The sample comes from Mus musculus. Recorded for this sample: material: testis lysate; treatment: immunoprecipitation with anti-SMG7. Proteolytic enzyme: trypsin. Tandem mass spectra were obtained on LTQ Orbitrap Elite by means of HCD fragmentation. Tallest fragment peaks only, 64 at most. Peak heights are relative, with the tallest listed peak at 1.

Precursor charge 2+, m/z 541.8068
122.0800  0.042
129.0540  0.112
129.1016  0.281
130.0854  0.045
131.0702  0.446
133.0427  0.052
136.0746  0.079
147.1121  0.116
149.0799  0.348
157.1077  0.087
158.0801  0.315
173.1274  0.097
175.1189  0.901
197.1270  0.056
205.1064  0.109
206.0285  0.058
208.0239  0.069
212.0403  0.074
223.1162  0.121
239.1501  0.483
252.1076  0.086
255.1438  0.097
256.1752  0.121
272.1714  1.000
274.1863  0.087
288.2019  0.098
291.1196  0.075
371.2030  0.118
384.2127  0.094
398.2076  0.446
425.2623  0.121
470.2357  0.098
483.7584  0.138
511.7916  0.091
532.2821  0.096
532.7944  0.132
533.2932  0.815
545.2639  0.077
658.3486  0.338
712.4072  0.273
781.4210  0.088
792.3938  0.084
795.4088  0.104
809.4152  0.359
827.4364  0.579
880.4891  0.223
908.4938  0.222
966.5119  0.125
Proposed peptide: VRDSSLHLR [0.99]
Mods: none; Theoretical neutral mass: 1081.5992 Da; Mass error: -0.2 ppm; Intensity explained: 55%; Cleavages seen: 6 of 8; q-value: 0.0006; Source protein: Inositol 1,4,5-trisphosphate-gated calcium channel ITPR2 (Itpr2, Q9Z329); Location: 1852-1860; Organism: Mus musculus; Precursor neutral mass: 1081.599 Da
Ion assignments:
- 175.1189: y1
- 288.2019: y2
- 425.2623: y3
- 712.4072: y6
- 827.4364: y7
- 256.1752: b2
- 371.2030: b3
- 545.2639: b5
- 658.3486: b6
- 795.4088: b7
- 398.2076: b7(2+)
- 908.4938: b8
- 157.1077: y1-H2O
- 809.4152: y7-H2O
- 966.5119: y8-NH3
- 483.7584: y8-NH3(2+)
- 239.1501: b2-NH3
- 532.7944: prec-H2O(2+)
- 533.2932: prec-NH3(2+)